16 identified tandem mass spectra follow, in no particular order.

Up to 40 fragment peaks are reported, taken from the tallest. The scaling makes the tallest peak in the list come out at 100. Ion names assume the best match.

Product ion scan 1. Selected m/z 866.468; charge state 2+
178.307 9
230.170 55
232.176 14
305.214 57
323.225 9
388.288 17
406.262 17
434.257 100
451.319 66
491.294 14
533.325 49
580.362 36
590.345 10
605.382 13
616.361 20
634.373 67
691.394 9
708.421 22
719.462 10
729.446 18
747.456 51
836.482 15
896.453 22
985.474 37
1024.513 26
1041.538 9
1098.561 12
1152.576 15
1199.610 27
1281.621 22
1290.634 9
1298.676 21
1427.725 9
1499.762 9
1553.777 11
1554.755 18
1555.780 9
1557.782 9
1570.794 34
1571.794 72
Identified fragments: b1+ 434.257, b3+ 634.373, y1+ 451.319, intact tag 305.214, b4+ 747.456, b2+ 533.325, y5+ 985.474, y2+ 580.362, y7+ 1199.610, b6+ 1024.513, b8+ 1281.621, b5+ 896.453, y3+ 708.421, y8+ 1298.676, b3-H2O+ 616.361, b4-H2O+ 729.446, a1+ 406.262, y4+ 836.482, b7+ 1152.576, y6+ 1098.561, a4+ 719.462, y3-NH3+ 691.394
Peptide call: [+304.2071]-EVTIC[+45.9877]QQEK[+304.2071]
How sure: fairly confident

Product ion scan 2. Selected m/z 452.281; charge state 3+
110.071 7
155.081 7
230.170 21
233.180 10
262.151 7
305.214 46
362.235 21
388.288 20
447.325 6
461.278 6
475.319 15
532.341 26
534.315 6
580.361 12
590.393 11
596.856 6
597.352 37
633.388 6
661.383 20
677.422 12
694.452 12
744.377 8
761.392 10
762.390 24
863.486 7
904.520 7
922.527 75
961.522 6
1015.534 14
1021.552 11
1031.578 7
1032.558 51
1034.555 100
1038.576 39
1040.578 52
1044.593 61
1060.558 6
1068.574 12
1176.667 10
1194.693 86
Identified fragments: intact tag 305.214, b3+ 532.341, b1+ 362.235, b4+ 661.383, b2+ 475.319, y3-NH3+ 677.422, y3+ 694.452, y2-NH3+ 590.393, y5-NH3+ 863.486, b6+ 904.520, a4+ 633.388, a2+ 447.325
Peptide call: (+304.21)-GLGESRK(+304.21)
How sure: confident
Elemental formula: C46[13C]14H105N13[15N]4O17; Monoisotopic mass: 1353.8225 Da; Backbone bonds with an ion: 5 of 6; Stretches of unproven order: S5-R6

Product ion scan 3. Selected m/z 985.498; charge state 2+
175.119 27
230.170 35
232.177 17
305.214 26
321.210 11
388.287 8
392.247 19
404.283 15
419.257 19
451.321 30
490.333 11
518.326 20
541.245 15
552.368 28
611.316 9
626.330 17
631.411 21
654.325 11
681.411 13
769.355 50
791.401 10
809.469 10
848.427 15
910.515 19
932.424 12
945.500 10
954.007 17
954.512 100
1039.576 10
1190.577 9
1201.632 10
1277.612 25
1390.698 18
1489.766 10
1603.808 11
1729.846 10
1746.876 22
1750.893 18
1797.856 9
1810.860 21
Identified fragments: b4+ 769.355, y1+ 451.321, y2+ 552.368, intact tag 305.214, b1+ 392.247, y5+ 910.515, a3+ 626.330, b2+ 541.245, y3+ 681.411, b5+ 932.424, b3+ 654.325, y7+ 1201.632, y4+ 809.469
Peptide call: [+304.2071]-SC[+45.9877]LDYQTQETK[+304.2071]
How sure: fairly confident

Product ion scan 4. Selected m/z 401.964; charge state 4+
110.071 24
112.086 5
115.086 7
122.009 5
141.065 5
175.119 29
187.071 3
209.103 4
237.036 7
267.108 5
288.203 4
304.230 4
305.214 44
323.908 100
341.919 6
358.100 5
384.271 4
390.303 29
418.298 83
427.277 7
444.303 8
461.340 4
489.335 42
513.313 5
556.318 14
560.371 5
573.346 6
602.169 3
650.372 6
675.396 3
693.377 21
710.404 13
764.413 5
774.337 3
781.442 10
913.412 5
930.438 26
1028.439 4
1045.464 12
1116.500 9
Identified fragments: b1+ 418.298, intact tag 305.214, b2+ 489.335, y1+ 175.119, a1+ 390.303, y7+ 930.438, immonium H 110.071, y5-NH3+ 693.377, y4-NH3+ 556.318, y5+ 710.404, y8+ 1045.464, y6+ 781.442, y9+ 1116.500, y3+ 444.303, y3-NH3+ 427.277, y4+ 573.346, y6-NH3+ 764.413, internal-HE 267.108, internal-C[+45.9877]AH 358.100, y7-NH3+ 913.412, immonium R-NH3 112.086, b3+ 560.371, internal-AH 209.103, a2+ 461.340, y8-NH3+ 1028.439, internal-AD 187.071, b4+ 675.396
Peptide call: [+304.2071]-LAADC[+45.9877]AHELRR
How sure: fairly confident

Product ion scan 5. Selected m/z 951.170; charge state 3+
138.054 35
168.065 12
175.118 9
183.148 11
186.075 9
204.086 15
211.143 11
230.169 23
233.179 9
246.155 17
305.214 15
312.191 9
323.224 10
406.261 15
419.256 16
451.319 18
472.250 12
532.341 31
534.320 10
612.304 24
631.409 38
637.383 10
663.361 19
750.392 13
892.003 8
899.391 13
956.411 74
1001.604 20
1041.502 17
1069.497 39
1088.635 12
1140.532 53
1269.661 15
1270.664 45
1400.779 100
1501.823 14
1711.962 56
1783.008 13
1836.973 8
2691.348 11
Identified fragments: y10+ 1400.779, b6+ 956.411, y13+ 1711.962, b8+ 1140.532, b7+ 1069.497, y6+ 1001.604, b3+ 663.361, a7+ 1041.502, y2+ 246.155, intact tag 305.214, b1+ 406.261, y11+ 1501.823, b4+ 750.392, y14+ 1783.008, b5+ 899.391, y7+ 1088.635, y4+ 472.250, internal-PL 211.143, internal-PL-CO 183.148, b2+ 534.320, internal-PLT 312.191, y1+ 175.118, y14++ 892.003
Peptide call: [+304.2071]-TQESC[+45.9877]GIAPLTPSQSPK[+304.2071]PEAR
How sure: fairly confident

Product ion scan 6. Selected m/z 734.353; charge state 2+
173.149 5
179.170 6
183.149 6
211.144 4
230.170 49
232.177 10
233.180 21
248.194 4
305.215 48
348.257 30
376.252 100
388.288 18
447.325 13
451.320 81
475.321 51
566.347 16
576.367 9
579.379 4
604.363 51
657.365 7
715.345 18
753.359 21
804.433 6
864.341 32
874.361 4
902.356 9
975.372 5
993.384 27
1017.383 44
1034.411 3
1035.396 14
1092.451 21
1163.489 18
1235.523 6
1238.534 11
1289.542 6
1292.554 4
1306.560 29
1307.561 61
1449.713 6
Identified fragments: b1+ 376.252, y1+ 451.320, b3+ 604.363, b2+ 475.321, intact tag 305.215, b6+ 1017.383, y4+ 864.341, a1+ 348.257, y5+ 993.384, y6+ 1092.451, b4+ 753.359, y3+ 715.345, y2+ 566.347, a2+ 447.325, a3+ 576.367, b5+ 902.356, y5-H2O+ 975.372, a5+ 874.361
Peptide call: [+304.2071]-AVEC[+45.9877]C[+45.9877]DK[+304.2071]
How sure: fairly confident

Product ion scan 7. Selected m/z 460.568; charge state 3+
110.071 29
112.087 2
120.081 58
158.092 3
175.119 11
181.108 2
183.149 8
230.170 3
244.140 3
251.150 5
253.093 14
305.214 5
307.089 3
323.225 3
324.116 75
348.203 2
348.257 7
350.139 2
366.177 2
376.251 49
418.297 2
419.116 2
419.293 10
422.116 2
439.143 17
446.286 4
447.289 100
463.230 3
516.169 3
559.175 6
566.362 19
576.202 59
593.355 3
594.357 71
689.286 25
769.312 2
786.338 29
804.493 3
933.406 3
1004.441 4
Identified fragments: b2+ 447.289, y2+ 324.116, b3+ 594.357, y4+ 576.202, immonium F 120.081, b1+ 376.251, y6+ 786.338, immonium H 110.071, y5+ 689.286, a3+ 566.362, y3+ 439.143, internal-HD 253.093, y1+ 175.119, a2+ 419.293, a1+ 348.257, y4-NH3+ 559.175, intact tag 305.214, internal-LH 251.150, y8+ 1004.441, internal-PLHD 463.230, y7+ 933.406, b5+ 804.493, y1-NH3+ 158.092, y2-NH3+ 307.089, internal-PLH 348.203, y6-NH3+ 769.312, y3-NH3+ 422.116, internal-LHD 366.177, immonium R-NH3 112.087
Peptide call: [+304.2071]-AAFPLHDC[+45.9877]R
How sure: fairly confident

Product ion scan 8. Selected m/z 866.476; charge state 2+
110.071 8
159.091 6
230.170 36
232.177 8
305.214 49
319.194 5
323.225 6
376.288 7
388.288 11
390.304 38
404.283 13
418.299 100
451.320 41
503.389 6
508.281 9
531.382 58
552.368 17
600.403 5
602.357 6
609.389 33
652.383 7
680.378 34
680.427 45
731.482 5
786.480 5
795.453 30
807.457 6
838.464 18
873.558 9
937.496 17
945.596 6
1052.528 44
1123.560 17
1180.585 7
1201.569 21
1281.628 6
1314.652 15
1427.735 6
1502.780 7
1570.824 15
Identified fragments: b1+ 418.299, b2+ 531.382, intact tag 305.214, y4+ 680.427, b6+ 1052.528, y1+ 451.320, a1+ 390.304, b3+ 680.378, y3+ 609.389, y5+ 795.453, y8+ 1201.569, b5+ 937.496, b7+ 1123.560, y2+ 552.368, y9+ 1314.652, a3+ 652.383, b8+ 1180.585, b9+ 1281.628, a2+ 503.389, immonium W 159.091
Peptide call: [+304.2071]-LLC[+45.9877]WADAGTK[+304.2071]
How sure: fairly confident

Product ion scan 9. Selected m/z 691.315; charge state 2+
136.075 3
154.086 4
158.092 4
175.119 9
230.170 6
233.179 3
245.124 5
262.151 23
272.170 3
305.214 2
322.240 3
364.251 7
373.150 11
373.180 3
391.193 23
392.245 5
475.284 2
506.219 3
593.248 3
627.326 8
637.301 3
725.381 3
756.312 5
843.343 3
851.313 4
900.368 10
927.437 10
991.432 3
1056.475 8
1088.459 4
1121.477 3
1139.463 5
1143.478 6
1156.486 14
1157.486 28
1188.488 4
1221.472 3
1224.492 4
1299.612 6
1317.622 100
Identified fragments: y2+ 262.151, y3+ 391.193, b6-CH4SO+ 927.437, y1+ 175.119, b7-CH4SO+ 1056.475, a1+ 364.251, y2-NH3+ 245.124, y6+ 756.312, b1+ 392.245, y1-NH3+ 158.092, y4+ 506.219, y7+ 843.343, b6+ 991.432, y3-H2O+ 373.180, y5+ 593.248, b4-CH4SO+ 725.381, immonium Y 136.075, intact tag 305.214, b2-CH4SO+ 475.284
Peptide call: (+304.21)-SM(+15.99)SYSDESR
How sure: confident
Elemental formula: C49[13C]7H89N13[15N]2O23S; Monoisotopic mass: 1380.6152 Da; Backbone bonds with an ion: 8 of 8; Stretches of unproven order: none

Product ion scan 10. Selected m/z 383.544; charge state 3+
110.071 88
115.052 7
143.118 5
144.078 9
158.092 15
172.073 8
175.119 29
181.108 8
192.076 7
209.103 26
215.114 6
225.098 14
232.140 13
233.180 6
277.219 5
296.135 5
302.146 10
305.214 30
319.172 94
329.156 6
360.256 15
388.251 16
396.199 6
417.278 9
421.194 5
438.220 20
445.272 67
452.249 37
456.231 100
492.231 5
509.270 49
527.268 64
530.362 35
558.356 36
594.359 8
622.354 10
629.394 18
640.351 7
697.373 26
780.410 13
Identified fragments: y4+ 456.231, y3+ 319.172, immonium H 110.071, b2-CH4SO+ 445.272, y5+ 527.268, b2+ 509.270, b1+ 452.249, b3-CH4SO+ 558.356, intact tag 305.214, y1+ 175.119, internal-AH 209.103, y7+ 697.373, y4-H2O+ 438.220, b4-CH4SO+ 629.394, y1-NH3+ 158.092, internal-HS 225.098, y2+ 232.140, b3+ 622.354, y3-NH3+ 302.146, internal-AH-CO 181.108, a3+ 594.359, y6+ 640.351, y2-NH3+ 215.114, internal-AHS 296.135
Peptide call: (+304.21)-M(+15.99)GLAHSGR
How sure: confident
Elemental formula: C41[13C]7H82N14[15N]2O14S; Monoisotopic mass: 1147.6093 Da; Backbone bonds with an ion: 7 of 7; Stretches of unproven order: none

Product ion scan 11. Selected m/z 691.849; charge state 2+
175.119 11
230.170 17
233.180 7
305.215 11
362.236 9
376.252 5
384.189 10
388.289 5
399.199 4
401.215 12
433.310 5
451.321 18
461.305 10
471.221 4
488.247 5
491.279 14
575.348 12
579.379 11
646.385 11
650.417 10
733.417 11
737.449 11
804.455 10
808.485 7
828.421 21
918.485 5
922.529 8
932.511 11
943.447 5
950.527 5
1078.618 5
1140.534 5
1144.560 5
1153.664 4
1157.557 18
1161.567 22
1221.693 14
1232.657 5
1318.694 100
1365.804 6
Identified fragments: y8-CH4SO+ 828.421, b2+ 491.279, y3+ 401.215, intact tag 305.215, y1+ 175.119, y3-NH3+ 384.189, b7-CH4SO+ 918.485, b1+ 376.252, y4+ 488.247, y9-CH4SO+ 943.447, y4-NH3+ 471.221
Peptide call: (+304.21)-ADLSGM(+15.99)SPER
How sure: fairly confident
Elemental formula: C50[13C]7H96N14[15N]2O21S; Monoisotopic mass: 1381.6832 Da; Backbone bonds with an ion: 5 of 9; Stretches of unproven order: L3-M6, P8-E9

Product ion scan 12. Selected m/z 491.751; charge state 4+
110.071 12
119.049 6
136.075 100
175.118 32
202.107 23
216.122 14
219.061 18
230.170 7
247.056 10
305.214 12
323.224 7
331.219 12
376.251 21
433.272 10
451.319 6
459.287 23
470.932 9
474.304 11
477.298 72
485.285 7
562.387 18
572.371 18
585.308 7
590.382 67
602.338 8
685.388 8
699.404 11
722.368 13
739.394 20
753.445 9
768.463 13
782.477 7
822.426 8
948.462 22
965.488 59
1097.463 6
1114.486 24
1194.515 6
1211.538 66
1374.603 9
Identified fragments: immonium Y 136.075, b2+ 477.298, b3+ 590.382, y10+ 1211.538, y8+ 965.488, y1+ 175.118, y9+ 1114.486, b2-H2O+ 459.287, y8-NH3+ 948.462, b1+ 376.251, y6+ 739.394, internal-PC[+45.9877]-CO 219.061, b3-H2O+ 572.371, a3+ 562.387, y6-NH3+ 722.368, immonium H 110.071, y2+ 331.219, intact tag 305.214, internal-PC[+45.9877] 247.056, y11+ 1374.603, b4+ 753.445, y5+ 602.338, y5-NH3+ 585.308, y10-NH3+ 1194.515, y9-NH3+ 1097.463
Peptide call: [+304.2071]-ATIYPC[+45.9877]PEHAAERR
How sure: fairly confident

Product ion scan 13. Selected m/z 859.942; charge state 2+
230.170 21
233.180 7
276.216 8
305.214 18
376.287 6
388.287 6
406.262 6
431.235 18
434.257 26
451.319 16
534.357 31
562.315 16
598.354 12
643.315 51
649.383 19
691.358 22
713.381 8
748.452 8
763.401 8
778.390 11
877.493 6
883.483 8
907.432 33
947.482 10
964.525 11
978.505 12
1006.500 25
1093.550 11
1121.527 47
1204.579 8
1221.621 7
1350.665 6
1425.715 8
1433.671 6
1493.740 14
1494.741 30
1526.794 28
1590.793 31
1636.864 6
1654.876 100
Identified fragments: y8++ 643.315, b7+ 1121.527, b5+ 907.432, y2-CH4SO+ 534.357, b1+ 434.257, b6+ 1006.500, b3+ 691.358, y3-CH4SO+ 649.383, intact tag 305.214, b2+ 562.315, y1+ 451.319, y2+ 598.354, a6+ 978.505, y6-CH4SO+ 964.525, b4+ 778.390, y3+ 713.381, y4-CH4SO+ 748.452, y8-CH4SO+ 1221.621, a1+ 406.262, y5-CH4SO+ 877.493
Peptide call: (+304.21)-EQESEVDM(+15.99)K(+304.21)
How sure: confident
Elemental formula: C59[13C]14H121N13[15N]4O27S; Monoisotopic mass: 1717.8690 Da; Backbone bonds with an ion: 8 of 8; Stretches of unproven order: none

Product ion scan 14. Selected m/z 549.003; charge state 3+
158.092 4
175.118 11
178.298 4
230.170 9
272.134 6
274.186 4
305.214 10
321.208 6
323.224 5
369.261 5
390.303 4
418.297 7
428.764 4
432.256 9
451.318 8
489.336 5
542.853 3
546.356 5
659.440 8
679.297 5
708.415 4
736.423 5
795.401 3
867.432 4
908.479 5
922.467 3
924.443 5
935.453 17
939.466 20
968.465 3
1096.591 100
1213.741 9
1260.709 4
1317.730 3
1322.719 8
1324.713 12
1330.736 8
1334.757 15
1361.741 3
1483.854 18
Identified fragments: y1+ 175.118, intact tag 305.214, y4+ 432.256, b5+ 1213.741, y8+ 908.479, b1++ 369.261, y1-NH3+ 158.092, y7+ 795.401, b4++ 542.853
Peptide call: (+304.21)-K(+304.21)LFSELGSR
How sure: fairly confident
Elemental formula: C62[13C]14H127N15[15N]4O20; Monoisotopic mass: 1643.9856 Da; Backbone bonds with an ion: 5 of 8; Stretches of unproven order: F3-S4, L6-S8

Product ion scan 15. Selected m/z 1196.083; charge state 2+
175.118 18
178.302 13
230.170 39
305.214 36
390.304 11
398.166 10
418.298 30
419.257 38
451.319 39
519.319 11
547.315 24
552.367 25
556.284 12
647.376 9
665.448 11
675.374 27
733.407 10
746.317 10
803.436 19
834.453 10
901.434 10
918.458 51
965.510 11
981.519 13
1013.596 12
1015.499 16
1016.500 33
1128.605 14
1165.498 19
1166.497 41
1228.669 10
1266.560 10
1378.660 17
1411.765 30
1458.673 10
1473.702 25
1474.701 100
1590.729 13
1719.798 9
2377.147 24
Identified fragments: b5+ 918.458, b1+ 419.257, intact tag 305.214, b3+ 675.374, b10+ 1473.702, b2+ 547.315, b4+ 803.436, y1+ 175.118, b6+ 1015.499, b7+ 1128.605, y4+ 556.284, a2+ 519.319, b5-NH3+ 901.434, a3+ 647.376
Peptide call: [+304.2071]-NQQQDPLVC[+45.9877]PAYQAYFR
How sure: fairly confident

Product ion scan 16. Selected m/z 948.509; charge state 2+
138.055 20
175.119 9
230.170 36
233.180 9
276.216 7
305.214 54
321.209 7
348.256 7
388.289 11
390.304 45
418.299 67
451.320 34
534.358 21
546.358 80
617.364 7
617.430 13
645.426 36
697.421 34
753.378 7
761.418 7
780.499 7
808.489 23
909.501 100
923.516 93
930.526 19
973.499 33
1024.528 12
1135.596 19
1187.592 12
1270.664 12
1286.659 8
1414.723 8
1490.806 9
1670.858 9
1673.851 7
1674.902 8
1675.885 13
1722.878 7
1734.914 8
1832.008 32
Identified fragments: y5-CH4SO+ 909.501, b5+ 923.516, b2+ 546.358, b1+ 418.299, intact tag 305.214, a1+ 390.304, b3+ 645.426, y1+ 451.320, y3-CH4SO+ 697.421, y5+ 973.499, b4+ 808.489, y2-CH4SO+ 534.358, b7+ 1135.596, a3+ 617.430, y6-CH4SO+ 1024.528, y7-CH4SO+ 1187.592, y9-CH4SO+ 1414.723, y8-CH4SO+ 1286.659, a4+ 780.499, y3+ 761.418
Peptide call: (+304.21)-IQVYDPDYM(+15.99)K(+304.21)
How sure: confident
Elemental formula: C74[13C]14H136N14[15N]4O25S; Monoisotopic mass: 1894.9996 Da; Backbone bonds with an ion: 7 of 9; Stretches of unproven order: P6-D7, Y8-M9

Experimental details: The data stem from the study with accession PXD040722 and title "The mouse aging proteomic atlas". Species sampled: Mus musculus. enzyme=trypsin. The instrument used was Orbitrap Fusion Lumos.